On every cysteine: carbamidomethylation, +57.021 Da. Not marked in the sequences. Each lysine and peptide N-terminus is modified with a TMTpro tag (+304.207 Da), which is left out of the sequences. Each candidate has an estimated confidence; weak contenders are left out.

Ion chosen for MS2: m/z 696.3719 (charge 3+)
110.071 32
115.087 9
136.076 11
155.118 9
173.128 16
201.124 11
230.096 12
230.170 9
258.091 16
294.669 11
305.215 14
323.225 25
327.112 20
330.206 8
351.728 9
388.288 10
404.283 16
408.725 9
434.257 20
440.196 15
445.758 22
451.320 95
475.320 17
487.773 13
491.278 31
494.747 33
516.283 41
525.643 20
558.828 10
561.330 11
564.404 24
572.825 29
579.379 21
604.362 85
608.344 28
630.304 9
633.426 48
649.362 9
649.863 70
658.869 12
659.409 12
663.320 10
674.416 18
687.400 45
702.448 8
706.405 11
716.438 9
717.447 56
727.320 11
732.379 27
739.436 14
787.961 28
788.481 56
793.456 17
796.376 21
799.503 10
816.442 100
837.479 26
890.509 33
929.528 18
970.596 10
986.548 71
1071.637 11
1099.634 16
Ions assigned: y1 (451.320), y2 (564.404), y5++ (494.747), b1 (434.257), b2 (491.278), b4 (687.400), b5 (816.442), b6 (929.528), b7 (986.548), b8 (1099.634), y3-H3PO4 (633.426), y4-H3PO4 (793.456), y5-H3PO4 (890.509), y5-H3PO4++ (445.758), a4 (659.409), a8 (1071.637), tag ion (305.215)
Peptide call: EGPVEIGLPCS[Phospho]IK
Probability: 0.90
Other possibilities: none
Modified residues: phosphorylation on S11
Theoretical neutral mass: 2086.1031 Da
Share of listed intensity explained: 40%
Backbone bonds with an ion: 9 of 12
Source protein: Protein kinase C theta type (PRKCQ, Q04759)
Protein positions: 313-325
Precursor neutral mass: 2086.094 Da
Order not shown by the fragments: P3-V4, P9-S11

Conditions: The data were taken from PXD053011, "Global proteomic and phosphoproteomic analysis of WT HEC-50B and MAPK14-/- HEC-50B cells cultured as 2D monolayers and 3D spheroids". Material from Homo sapiens was analysed. Enzyme: trypsin. Instrument: Orbitrap Exploris 480; fragmentation: HCD.